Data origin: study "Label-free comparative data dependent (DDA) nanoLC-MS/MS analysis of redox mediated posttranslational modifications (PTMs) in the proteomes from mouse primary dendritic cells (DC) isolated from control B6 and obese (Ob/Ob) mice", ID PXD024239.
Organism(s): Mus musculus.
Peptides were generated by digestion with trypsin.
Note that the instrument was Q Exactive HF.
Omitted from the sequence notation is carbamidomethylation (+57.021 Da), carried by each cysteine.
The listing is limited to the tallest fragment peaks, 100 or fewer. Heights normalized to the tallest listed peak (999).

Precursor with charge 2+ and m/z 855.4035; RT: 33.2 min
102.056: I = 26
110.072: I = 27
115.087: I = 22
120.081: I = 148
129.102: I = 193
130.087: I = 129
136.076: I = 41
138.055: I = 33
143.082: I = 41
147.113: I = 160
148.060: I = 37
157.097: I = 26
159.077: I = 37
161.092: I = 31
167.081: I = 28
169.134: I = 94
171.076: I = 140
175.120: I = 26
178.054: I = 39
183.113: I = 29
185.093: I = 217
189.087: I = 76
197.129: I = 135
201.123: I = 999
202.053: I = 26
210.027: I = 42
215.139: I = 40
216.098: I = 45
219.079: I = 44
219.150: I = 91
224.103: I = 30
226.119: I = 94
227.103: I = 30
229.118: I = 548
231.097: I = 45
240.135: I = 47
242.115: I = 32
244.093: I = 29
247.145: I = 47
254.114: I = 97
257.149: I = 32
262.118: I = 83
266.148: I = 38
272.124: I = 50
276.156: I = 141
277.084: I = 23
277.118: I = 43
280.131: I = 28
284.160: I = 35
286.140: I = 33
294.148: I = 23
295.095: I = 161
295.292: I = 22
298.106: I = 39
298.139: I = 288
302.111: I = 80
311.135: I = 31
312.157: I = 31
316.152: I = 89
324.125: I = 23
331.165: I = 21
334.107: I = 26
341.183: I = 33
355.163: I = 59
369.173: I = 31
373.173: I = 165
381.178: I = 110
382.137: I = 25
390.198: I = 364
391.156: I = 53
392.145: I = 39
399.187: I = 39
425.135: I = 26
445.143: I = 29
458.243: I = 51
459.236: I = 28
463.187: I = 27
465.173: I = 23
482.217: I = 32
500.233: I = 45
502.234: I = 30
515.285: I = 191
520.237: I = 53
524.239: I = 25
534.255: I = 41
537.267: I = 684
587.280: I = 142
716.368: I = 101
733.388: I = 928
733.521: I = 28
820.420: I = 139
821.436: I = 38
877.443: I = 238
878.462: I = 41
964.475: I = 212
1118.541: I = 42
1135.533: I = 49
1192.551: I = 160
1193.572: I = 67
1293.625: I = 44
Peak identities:
147.113,y1 +K
276.156,y2 +E
390.198,y3 +N
537.267,y4 +F
733.388,y6 +PV
820.420,y7 +S
877.443,y8 +G
964.475,y9 +S
1135.533,y11 +GN
1192.551,y12 +G
229.118,b2 +DL
316.152,b3 +S
129.102,y1-H2O
130.087,y1-NH3
373.173,y3-NH3
520.237,y4-NH3
716.368,y6-NH3
298.139,b3-H2O
399.187,b4-H2O
500.233,b5-H2O
201.123,a2
157.097,int(SP-CO)
159.077,int(TG)
161.092,int(ST-CO)
167.081,int(SP-H2O)
169.134,int(PV-CO)
171.076,int(ST-H2O)
185.093,int(SP)
189.087,int(ST)
197.129,int(PV)
216.098,int(TGG)
219.150,int(VF-CO)
224.103,int(GSP-H2O)
242.115,int(GSP)
244.093,int(NE)
247.145,int(VF)
262.118,int(FN)
266.148,int(SPV-H2O)
284.160,int(SPV)
341.183,int(GSPV)
458.243,int(PVFN)
587.280,int(PVFNE)
102.056,immonium E
120.081,immonium F
Proposed peptide: DLSTTGGNSGSPVFNEK, 99%
Mods: none
Molecular formula: C71H112N20O29
Calculated mass: 1708.7904 Da
Precursor error: +1.2 ppm
Intensity explained: 75%
Taxon: Staphylococcus aureus
Neutral mass: 1708.792 Da
Specificity: one end was not made by the enzyme
Stretches of unproven order: D1-L2, G7-N8, P12-V13